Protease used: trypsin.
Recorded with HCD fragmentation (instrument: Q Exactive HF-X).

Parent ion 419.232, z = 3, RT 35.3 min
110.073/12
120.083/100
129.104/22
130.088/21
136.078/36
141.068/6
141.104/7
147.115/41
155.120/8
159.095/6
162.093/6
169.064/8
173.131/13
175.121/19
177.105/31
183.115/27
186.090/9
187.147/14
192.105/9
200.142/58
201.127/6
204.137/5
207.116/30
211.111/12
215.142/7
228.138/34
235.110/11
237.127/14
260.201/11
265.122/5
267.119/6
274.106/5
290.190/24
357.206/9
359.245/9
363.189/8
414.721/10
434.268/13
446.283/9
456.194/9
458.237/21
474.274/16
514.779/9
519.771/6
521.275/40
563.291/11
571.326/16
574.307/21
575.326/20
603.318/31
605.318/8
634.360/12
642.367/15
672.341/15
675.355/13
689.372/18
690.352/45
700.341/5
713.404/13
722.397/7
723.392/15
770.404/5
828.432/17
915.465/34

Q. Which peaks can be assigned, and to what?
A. immonium H 110.073, y1-H2O 129.104, y1-NH3 130.088, y1 147.115, a2 200.142, b2-NH3 211.111, b2 228.138, internal SDA 274.106, y7++ 357.206, y8++ 414.721, y4 434.268, y9++ 458.237, y10++ 514.779, y11-NH3++ 563.291, y5 571.326, y6 642.367, y7 713.404, y8 828.432, y9 915.465

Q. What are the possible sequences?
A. INLSDAAHSTVK, probability 99%
Probably co-isolated: FSEDALR [z=2] - y1 175.121, b2 235.110, y3 359.245, y4 474.274, y5 603.318, y6 690.352